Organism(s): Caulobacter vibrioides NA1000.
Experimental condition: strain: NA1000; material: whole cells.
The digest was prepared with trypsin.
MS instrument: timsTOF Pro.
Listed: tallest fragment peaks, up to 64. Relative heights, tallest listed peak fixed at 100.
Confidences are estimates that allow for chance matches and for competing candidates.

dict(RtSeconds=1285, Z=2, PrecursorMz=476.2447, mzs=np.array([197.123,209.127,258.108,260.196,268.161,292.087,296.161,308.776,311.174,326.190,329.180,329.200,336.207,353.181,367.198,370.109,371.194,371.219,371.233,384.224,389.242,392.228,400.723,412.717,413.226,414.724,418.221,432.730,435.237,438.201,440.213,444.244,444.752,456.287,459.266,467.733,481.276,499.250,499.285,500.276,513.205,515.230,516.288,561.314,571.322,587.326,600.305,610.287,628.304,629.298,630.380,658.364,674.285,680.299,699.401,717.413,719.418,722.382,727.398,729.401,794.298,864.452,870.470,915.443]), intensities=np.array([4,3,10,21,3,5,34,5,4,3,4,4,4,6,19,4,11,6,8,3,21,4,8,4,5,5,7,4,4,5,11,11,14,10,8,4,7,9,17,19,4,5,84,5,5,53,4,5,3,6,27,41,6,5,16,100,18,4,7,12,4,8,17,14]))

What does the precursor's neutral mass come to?
First m/z − 1.00728, then × 2: 950.475 Da.

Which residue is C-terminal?
The residue is lysine (K).

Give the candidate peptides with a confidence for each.
#1 SM(ox)SLQELK (confidence 99%)

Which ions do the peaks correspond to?
258.108 (b3-CH4SO) | 260.196 (y2) | 311.174 (internal SLQ-H2O) | 329.180 (internal SLQ) | 371.194 (b4-CH4SO) | 371.233 (y3-H2O) | 389.242 (y3) | 432.730 (y7²⁺) | 444.244 (parent-CH4SO²⁺) | 467.733 (parent-NH3²⁺) | 499.250 (b5-CH4SO) | 499.285 (y4-H2O) | 500.276 (y4-NH3) | 630.380 (y5) | 674.285 (b6-H2O) | 699.401 (y6-H2O) | 717.413 (y6) | 864.452 (y7)

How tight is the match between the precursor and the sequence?
m/z (calc) = 476.2444; error = +0.6 ppm.

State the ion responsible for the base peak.
The peak at m/z 717.413 is y6: the last 6 residues (SLQELK), charge 1+.

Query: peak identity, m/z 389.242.
That's y3 at m/z 389.242, in other words the last 3 residues (ELK), charge 1+.